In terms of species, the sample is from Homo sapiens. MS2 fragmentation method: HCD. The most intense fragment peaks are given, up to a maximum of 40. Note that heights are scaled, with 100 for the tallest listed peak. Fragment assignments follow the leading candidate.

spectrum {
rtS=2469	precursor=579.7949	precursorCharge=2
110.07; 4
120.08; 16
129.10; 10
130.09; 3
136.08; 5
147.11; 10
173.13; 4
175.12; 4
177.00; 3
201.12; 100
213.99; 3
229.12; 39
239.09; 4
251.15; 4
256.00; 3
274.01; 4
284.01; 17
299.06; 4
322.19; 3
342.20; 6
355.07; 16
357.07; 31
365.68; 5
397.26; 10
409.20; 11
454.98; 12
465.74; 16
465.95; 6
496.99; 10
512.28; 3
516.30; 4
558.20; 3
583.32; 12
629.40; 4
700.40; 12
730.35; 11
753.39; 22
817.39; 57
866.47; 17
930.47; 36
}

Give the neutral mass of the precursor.
Neutral mass: 1157.575 Da; formula: (m/z − 1.00728) × 2.

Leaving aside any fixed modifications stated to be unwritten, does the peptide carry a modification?
Yes, it has oxidation on M5.

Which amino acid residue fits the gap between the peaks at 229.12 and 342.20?
The two peaks differ by 113.08; this matches leucine or isoleucine (L/I), residue mass 113.08.

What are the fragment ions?
147.11 y1, 397.26 y3, 512.28 y4, 583.32 y5, 730.35 y6, 365.68 y6++, 817.39 y7, 409.20 y7++, 930.47 y8, 465.74 y8++, 229.12 b2, 342.20 b3, 129.10 y1-H2O, 130.09 y1-NH3, 753.39 y7-CH4SO, 866.47 y8-CH4SO, 201.12 a2, 251.15 int. HL, 110.07 imm(H)

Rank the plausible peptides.
DILSM(+15.99)ADHLK (0.99)

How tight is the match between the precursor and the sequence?
The theoretical m/z is 579.7948, which gives an error of +0.2 ppm.

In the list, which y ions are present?
y1, y3, y4, y5, y6, y7 and y8.

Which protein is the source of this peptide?
F-box only protein 30 (FBXO30, Q8TB52), residues 696 to 705.

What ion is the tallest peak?
m/z 201.12: a2, the first 2 residues (DI), charge 1+, minus CO.